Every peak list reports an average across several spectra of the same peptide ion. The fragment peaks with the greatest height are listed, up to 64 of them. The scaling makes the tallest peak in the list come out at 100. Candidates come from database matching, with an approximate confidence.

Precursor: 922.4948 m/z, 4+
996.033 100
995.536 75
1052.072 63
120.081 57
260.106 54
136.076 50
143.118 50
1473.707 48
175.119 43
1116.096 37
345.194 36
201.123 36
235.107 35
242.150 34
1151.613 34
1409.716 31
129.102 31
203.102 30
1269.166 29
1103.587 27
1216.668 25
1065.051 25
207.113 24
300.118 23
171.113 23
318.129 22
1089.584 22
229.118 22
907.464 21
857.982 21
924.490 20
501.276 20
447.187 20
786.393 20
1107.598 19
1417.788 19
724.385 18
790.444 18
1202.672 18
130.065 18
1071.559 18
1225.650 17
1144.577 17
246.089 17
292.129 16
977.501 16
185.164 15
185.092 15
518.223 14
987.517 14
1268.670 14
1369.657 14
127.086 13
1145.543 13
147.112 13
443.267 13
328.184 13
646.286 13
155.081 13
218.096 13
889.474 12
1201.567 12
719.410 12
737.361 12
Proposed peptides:
#1 VETAANLHAPVIIAGTPGTFTHAGTENLLALVSAMAK (good, 90%)
Elemental formula: C164H268N44O50S
Bond coverage: 9 of 36
Species: Escherichia coli
Order not shown by the fragments: V1-E2, T3-A9, P10-V11, I13-T16, P17-A23, G24-L29, L31-A36
Peak labels:
immonium F 120.081
a(2) 201.123
y(1)-H2O 129.102
b(11) 1103.587
b(12) 1216.668
y(21)^2 1065.051
b(2) 229.118
b(9) 907.464
y(14) 1417.788
y(8) 790.444
y(1) 147.112
y(9)-H2O^2 443.267
y(7) 719.410

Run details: organism=Escherichia coli. Fragmentation technique: HCD.